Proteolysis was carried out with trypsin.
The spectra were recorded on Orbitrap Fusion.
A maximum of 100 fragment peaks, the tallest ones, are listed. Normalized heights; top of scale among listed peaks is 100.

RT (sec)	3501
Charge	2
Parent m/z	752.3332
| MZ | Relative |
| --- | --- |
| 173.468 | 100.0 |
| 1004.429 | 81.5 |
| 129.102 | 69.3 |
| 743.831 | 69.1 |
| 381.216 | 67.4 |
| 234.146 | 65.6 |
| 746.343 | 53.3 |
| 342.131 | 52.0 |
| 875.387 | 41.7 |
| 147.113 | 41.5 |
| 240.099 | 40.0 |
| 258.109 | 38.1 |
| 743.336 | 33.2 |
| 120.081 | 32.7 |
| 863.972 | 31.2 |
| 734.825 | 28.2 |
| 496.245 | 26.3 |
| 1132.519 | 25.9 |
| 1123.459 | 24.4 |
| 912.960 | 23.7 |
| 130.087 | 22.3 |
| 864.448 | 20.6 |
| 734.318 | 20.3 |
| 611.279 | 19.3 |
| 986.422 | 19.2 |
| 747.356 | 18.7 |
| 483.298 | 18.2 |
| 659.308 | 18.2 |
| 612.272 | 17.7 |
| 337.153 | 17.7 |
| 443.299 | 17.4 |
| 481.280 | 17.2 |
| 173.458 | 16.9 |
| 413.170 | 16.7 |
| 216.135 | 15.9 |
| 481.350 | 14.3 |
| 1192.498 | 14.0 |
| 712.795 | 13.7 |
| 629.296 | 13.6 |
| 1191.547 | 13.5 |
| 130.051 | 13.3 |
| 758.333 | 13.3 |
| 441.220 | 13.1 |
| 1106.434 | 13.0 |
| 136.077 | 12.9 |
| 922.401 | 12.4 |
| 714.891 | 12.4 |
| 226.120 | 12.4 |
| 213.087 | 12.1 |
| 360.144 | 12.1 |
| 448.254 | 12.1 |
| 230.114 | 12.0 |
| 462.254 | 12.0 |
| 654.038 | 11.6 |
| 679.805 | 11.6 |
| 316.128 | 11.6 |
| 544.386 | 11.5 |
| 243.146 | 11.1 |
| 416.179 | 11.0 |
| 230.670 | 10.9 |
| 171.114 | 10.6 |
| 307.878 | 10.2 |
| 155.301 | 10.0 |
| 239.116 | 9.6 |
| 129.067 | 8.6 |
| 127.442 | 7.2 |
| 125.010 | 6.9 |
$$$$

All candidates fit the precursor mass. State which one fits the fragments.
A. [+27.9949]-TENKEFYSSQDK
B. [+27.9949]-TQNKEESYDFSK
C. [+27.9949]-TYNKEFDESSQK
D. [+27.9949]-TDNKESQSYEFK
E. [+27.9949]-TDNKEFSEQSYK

B

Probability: 0.90
Peak labels:
y1	147.113
y2	234.146
y3	381.216
y4	496.245
y5	659.308
y6	746.343
y7	875.387
y8	1004.429
y9	1132.519
b1	130.051
b2	258.109
b5	629.296
b6	758.333
b9	1123.459
y1-H2O	129.102
y1-NH3	130.087
y2-H2O	216.135
y8-H2O	986.422
b2-H2O	240.099
b5-H2O	611.279
b5-NH3	612.272
b9-NH3	1106.434
a2	230.114
precursor-H2O++	743.336
precursor-NH3++	743.831
NK internal	243.146
Imm-F	120.081
Imm-Y	136.077